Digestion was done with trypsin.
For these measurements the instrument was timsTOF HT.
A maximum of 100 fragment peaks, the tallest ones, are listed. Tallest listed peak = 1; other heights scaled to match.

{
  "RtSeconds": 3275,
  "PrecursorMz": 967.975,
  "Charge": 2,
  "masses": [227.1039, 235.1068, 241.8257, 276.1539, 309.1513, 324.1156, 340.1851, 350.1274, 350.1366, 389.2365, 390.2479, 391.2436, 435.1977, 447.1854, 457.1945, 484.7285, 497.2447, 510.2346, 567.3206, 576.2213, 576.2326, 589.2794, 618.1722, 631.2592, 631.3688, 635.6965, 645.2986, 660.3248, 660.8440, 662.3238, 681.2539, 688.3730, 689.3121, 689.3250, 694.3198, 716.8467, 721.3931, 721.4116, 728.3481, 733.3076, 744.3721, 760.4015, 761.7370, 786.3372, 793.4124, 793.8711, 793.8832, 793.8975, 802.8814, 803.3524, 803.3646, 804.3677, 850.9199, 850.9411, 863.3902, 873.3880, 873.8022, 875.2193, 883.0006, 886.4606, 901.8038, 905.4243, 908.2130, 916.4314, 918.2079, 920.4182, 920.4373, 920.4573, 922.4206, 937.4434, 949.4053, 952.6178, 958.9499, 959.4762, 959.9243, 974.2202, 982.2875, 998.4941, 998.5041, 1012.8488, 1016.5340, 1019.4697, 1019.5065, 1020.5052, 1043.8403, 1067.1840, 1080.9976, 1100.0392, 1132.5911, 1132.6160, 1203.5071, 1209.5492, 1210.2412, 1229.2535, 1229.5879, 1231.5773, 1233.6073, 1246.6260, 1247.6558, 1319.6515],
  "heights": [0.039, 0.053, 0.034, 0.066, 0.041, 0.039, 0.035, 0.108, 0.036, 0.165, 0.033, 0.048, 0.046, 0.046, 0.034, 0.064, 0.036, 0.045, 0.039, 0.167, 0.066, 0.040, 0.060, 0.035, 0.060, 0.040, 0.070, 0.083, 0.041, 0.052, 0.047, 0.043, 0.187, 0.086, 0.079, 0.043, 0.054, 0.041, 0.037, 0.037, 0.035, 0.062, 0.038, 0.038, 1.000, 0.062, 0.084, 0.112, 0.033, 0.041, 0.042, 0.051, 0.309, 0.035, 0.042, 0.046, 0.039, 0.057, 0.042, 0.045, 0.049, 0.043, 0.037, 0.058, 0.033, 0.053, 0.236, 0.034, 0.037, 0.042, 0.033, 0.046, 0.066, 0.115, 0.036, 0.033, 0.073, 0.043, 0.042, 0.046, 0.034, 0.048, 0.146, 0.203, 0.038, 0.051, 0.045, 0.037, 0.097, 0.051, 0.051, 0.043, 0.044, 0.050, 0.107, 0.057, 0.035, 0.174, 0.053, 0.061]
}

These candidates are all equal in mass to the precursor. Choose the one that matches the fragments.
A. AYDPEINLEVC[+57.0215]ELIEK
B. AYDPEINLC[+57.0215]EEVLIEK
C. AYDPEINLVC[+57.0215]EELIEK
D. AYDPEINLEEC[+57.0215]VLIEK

Best fit: C
Compare the matched b and y ions: 15 for A, 14 for B, 17 for C and 14 for D.

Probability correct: 99%
Ion assignments: 276.1539 = y2 +EK; 389.2365 = y3 +I; 631.3688 = y5 +EL; 760.4015 = y6 +E; 920.4373 = y7 +C[+57.0215]; 1019.5065 = y8 +V; 1132.5911 = y9 +L; 1246.6260 = y10 +N; 793.4124 = y13++ +PEI; 850.9199 = y14++ +D; 235.1068 = b2 +AY; 350.1366 = b3 +D; 447.1854 = b4 +P; 576.2326 = b5 +E; 689.3121 = b6 +I; 803.3524 = b7 +N; 916.4314 = b8 +L; 1229.5879 = y10-NH3; 786.3372 = b7-NH3; 998.4941 = b9-NH3; 959.4762 = parent-NH3++; 227.1039 = int(PE); 340.1851 = int(PEI)